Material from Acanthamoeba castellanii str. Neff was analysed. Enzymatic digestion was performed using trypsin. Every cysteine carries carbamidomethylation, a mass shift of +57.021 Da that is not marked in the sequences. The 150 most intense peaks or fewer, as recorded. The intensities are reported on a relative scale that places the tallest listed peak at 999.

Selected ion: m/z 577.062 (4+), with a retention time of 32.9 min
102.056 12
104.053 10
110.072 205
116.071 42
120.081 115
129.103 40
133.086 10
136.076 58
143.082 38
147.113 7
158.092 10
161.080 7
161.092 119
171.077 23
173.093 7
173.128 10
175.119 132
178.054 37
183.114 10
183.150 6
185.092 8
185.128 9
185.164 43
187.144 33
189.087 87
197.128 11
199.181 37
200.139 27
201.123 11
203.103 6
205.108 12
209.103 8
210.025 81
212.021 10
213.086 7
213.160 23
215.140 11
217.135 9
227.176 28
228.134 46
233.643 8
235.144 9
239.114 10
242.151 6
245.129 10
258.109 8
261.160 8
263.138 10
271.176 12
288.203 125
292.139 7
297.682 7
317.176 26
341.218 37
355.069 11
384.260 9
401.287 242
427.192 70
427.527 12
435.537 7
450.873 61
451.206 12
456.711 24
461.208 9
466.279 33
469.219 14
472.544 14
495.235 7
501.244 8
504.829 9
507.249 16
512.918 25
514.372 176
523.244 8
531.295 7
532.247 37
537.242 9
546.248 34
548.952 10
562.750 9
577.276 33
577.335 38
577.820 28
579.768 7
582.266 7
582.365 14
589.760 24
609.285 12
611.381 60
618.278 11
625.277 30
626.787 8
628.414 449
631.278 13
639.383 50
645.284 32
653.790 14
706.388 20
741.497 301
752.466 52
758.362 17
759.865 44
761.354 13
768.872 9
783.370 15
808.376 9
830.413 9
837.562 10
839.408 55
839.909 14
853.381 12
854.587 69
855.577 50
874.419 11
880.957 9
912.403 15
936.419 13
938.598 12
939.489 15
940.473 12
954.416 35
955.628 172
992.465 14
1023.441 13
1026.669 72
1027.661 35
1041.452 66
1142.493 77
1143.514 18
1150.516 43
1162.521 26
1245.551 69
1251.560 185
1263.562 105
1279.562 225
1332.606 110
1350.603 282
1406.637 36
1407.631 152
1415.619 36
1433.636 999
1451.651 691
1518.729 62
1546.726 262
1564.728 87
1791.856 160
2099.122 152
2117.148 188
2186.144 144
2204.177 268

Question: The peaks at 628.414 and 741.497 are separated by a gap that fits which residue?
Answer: Observed difference: 113.083. Matching residue: leucine or isoleucine (L/I). Residue mass: 113.084.

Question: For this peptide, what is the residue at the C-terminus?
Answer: Arginine (R).

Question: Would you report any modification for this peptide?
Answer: No modifications to list.

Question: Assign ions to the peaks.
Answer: 102.056: E immonium | 110.072: H immonium | 158.092: y1-NH3 | 161.092: a2 | 171.077: b2-H2O | 173.093: internal AT | 173.128: internal SL-CO | 175.119: y1 | 183.114: internal SL-H2O | 187.144: internal TI-CO | 189.087: b2 | 197.128: internal TI-H2O | 199.181: internal IL-CO | 200.139: internal LN-CO | 201.123: internal SL | 209.103: internal HA | 215.140: internal TI | 227.176: internal IL | 228.134: internal LN | 239.114: internal TH | 258.109: b3-H2O | 271.176: y2-NH3 | 288.203: y2 | 341.218: internal ILN | 384.260: y3-NH3 | 401.287: y3 | 427.192: b11^3 | 427.527: b11^3+i | 450.873: b12^3 | 451.206: b12^3+i | 456.711: b8^2 | 504.829: y9-H2O^2 | 514.372: y4 | 562.750: b10-H2O^2 | 582.365: y10^2 | 611.381: y5-NH3 | 628.414: y5 | 631.278: b11-H2O^2 | 706.388: y18^3 | 741.497: y6 | 830.413: b15-H2O^2 | 837.562: y7-NH3 | 839.408: b15^2 | 839.909: b15^2+i | 854.587: y7 | 880.957: y15^2 | 938.598: y8-NH3 | 955.628: y8 | 1023.441: b9-H2O | 1026.669: y9 | 1041.452: b9 | 1142.493: b10 | 1279.562: b11 | 1332.606: b12-H2O | 1350.603: b12 | 1433.636: b13-H2O | 1451.651: b13 | 1546.726: b14-H2O | 1564.728: b14 | 1791.856: b16 | 2099.122: y18-H2O | 2117.148: y18 | 2186.144: y19-H2O | 2204.177: y19

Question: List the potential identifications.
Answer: TSSLRHDDETHATILNLLLR
Probability correct: 99%

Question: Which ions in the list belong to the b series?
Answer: b2, b8, b9, b10, b11, b12, b13, b14, b15 and b16.

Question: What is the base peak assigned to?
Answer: You are looking at b13-H2O at m/z 1433.636, which corresponds to the first 13 residues (TSSLRHDDETHAT), charge 1+ after loss of water.

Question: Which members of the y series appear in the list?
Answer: y1, y2, y3, y4, y5, y6, y7, y8, y9, y10, y15, y18 and y19.